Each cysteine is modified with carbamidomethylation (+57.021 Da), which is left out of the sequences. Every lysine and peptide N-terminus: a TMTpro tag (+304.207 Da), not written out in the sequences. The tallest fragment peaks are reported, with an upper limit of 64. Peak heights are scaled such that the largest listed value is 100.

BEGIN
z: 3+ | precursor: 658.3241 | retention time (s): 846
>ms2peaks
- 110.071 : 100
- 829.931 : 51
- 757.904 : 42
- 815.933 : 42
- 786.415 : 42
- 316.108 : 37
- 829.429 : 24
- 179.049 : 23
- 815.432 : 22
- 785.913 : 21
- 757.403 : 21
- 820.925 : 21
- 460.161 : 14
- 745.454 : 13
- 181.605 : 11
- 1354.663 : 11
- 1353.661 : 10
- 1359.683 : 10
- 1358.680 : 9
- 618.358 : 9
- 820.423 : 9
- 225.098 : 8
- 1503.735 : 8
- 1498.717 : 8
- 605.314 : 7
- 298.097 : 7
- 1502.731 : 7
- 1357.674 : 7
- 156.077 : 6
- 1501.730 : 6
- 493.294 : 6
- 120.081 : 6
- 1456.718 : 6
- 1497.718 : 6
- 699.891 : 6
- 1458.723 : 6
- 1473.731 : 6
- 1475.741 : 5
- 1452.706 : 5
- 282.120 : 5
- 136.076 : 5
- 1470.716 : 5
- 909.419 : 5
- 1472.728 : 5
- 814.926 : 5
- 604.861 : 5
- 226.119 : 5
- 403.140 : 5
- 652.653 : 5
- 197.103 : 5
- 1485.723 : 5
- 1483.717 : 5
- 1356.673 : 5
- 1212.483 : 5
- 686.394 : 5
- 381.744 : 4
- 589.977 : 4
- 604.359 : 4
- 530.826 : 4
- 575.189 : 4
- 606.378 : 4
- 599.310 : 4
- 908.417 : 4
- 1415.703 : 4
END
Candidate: TSLRPQTFYDGSHC 0.99
Elemental formula: C79[13C]7H130N22[15N]2O27S
Precursor mass error: +3.6 ppm
Share of listed intensity explained: 45%
Bond coverage: 9 of 13
Species: Mus musculus
Measured neutral mass: 1971.950 Da
Peak labels:
  110.071 imm H
  120.081 imm F
  136.076 imm Y
  179.049 y1
  197.103 SH-CO internal
  225.098 SH internal
  226.119 PQ internal
  282.120 GSH internal
  298.097 y2-H2O
  316.108 y2
  381.744 b4++
  403.140 y3
  460.161 y4
  493.294 b2
  575.189 y5
  606.378 b3
  618.358 b8++
  652.653 prec-NH3+++
  699.891 b9++
  745.454 b4-NH3
  757.403 b10++
  785.913 b11++
  820.423 b12-H2O++
  829.429 b12++

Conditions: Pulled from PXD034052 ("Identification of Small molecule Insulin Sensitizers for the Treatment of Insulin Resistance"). Organism of origin: Mus musculus. The proteins had been digested by trypsin. The mass spectrometer used was Orbitrap Eclipse, with HCD as the fragmentation method.